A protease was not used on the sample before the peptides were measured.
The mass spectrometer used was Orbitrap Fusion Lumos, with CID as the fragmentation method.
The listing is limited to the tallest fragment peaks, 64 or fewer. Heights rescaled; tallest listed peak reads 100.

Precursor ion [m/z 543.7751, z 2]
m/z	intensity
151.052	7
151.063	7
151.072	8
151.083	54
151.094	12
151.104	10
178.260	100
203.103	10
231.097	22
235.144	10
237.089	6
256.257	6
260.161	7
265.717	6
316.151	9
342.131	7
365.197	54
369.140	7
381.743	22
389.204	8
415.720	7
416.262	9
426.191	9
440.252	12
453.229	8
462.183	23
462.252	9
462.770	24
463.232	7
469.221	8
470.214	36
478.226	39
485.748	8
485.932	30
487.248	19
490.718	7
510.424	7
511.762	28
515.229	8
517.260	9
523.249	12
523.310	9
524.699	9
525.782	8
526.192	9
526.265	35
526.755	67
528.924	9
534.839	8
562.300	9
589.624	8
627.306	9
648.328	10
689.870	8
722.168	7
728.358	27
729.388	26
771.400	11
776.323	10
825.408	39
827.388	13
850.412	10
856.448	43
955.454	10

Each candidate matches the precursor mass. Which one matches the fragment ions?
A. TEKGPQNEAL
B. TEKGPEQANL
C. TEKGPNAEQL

Chosen: C (TEKGPNAEQL). Ion matches (b and y): 5 for A, 5 for B and 9 for C.

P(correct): 99%
Interpreted peaks:
- 260.161: y2+
- 389.204: y3+
- 728.358: y7+
- 856.448: y8+
- 231.097: b2+
- 627.306: b6+
- 827.388: b8+
- 955.454: b9+
- 478.226: b9++
- 469.221: b9-H2O++
- 203.103: a2+